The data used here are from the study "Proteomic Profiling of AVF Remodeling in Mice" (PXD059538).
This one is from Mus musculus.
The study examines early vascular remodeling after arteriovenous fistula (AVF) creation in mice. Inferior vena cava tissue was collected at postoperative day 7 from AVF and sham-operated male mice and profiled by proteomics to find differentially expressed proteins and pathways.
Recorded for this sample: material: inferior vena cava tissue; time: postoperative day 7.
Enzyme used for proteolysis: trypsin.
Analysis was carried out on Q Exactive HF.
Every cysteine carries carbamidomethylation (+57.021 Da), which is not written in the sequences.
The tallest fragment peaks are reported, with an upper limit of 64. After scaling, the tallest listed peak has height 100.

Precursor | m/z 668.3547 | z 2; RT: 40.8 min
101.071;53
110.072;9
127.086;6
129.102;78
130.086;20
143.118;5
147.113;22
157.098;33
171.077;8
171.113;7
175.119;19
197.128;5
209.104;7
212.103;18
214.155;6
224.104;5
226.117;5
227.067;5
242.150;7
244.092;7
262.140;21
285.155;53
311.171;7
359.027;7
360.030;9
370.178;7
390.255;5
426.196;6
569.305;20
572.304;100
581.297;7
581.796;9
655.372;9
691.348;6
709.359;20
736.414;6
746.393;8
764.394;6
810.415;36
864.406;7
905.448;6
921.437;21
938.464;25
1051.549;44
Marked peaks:
147.113 y1 +K
262.140 y2 +D
572.304 y5 +PNV
709.359 y6 +H
810.415 y7 +T
938.464 y8 +Q
1051.549 y9 +L
157.098 b2 +GV
285.155 b3 +Q
764.394 b7
130.086 y1-NH3
691.348 y6-H2O
921.437 y8-NH3
581.297 y10-H2O++
581.796 y10-NH3++
746.393 b7-H2O
129.102 a2
736.414 a7
212.103 internal PN
214.155 internal QL-CO
242.150 internal QL
311.171 internal PNV
426.196 internal PNVD
101.071 imm. Q
110.072 imm. H
ID: GVQLQTHPNVDK
Probability: 99%
Could also be: n/a
PTMs: none
Backbone bonds with an ion: 8 of 11
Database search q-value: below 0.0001
From protein: Coatomer subunit delta (Arcn1, Q5XJY5)
Protein positions: 324-335
Residues whose order the peaks leave open: G1-V2, P8-V10